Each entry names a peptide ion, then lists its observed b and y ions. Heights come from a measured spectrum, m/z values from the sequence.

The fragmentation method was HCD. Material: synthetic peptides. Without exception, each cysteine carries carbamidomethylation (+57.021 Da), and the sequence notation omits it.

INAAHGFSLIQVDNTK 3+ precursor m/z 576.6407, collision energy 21
-----
[576.8116, 1.000] = b11++
[576.2988, 0.320] = y5
[704.3574, 0.210] = y6
[911.4734, 0.130] = b9
[409.2243, 0.060] = y7++
[456.2403, 0.050] = b9++
[477.2303, 0.050] = y4
[512.7823, 0.050] = b10++
[817.4414, 0.050] = y7
[352.6823, 0.040] = y6++
[750.8939, 0.040] = y14++
[807.9153, 0.040] = y15++
[1024.5575, 0.040] = b10
[798.3893, 0.030] = b8
[228.1343, 0.010] = b2
-----

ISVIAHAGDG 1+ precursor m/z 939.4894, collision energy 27
-----
[456.1837, 1.000] = y5
[692.4090, 0.930] = b7
[621.3719, 0.710] = b6
[527.2208, 0.570] = y6
[864.4574, 0.400] = b9
[640.3049, 0.180] = y7
[749.4304, 0.170] = b8
[484.3130, 0.110] = b5
[300.1918, 0.100] = b3
[739.3734, 0.080] = y8
[413.2758, 0.070] = b4
[826.4053, 0.070] = y9
[201.1234, 0.020] = b2
[319.1248, 0.020] = y4
-----

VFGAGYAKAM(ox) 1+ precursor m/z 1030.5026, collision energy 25
-----
[865.4567, 1.000] = b9
[365.1853, 0.470] = y3
[436.2224, 0.370] = y4
[666.3246, 0.360] = b7
[794.4196, 0.350] = b8
[784.3658, 0.290] = y8
[595.2875, 0.220] = b6
[656.3073, 0.150] = y6
[599.2858, 0.100] = y5
[931.4342, 0.100] = y9
[727.3444, 0.070] = y7
[237.0903, 0.050] = y2
[166.0532, 0.040] = y1
[304.1656, 0.040] = b3
[432.2242, 0.040] = b5
-----

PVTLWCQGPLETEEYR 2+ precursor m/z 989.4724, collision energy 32
-----
[1381.6052, 1.000] = y11
[298.1761, 0.890] = b3
[1093.5160, 0.850] = y9
[1567.6846, 0.720] = y12
[1036.4945, 0.420] = y8
[197.1284, 0.390] = b2
[1221.5746, 0.350] = y10
[411.2602, 0.340] = b4
[697.3151, 0.300] = y5
[338.1823, 0.230] = y2
[1680.7687, 0.190] = y13
[1781.8163, 0.160] = y14
[175.1190, 0.150] = y1
[826.3577, 0.140] = y6
[467.2249, 0.100] = y3
[597.3395, 0.100] = b5
[757.3702, 0.090] = b6
[885.4287, 0.070] = b7
[596.2675, 0.060] = y4
[784.3459, 0.040] = y12++
[942.4502, 0.030] = b8
-----

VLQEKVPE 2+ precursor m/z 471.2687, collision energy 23
-----
[245.1132, 1.000] = y2
[729.3777, 0.870] = y6
[213.1598, 0.620] = b2
[697.4243, 0.600] = b6
[365.1925, 0.420] = y6++
[421.7346, 0.310] = y7++
[601.3192, 0.300] = y5
[472.2766, 0.230] = y4
[598.3559, 0.150] = b5
[341.2183, 0.130] = b3
[842.4618, 0.100] = y7
[344.1816, 0.050] = y3
[397.7422, 0.040] = b7++
[470.2609, 0.040] = b4
-----

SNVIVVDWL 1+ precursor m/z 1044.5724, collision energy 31
-----
[301.1506, 1.000] = b3
[414.2347, 0.580] = b4
[202.0822, 0.310] = b2
[513.3031, 0.290] = b5
[318.1812, 0.060] = y2
[612.3715, 0.050] = b6
[433.2082, 0.020] = y3
[727.3985, 0.020] = b7
[913.4778, 0.020] = b8
-----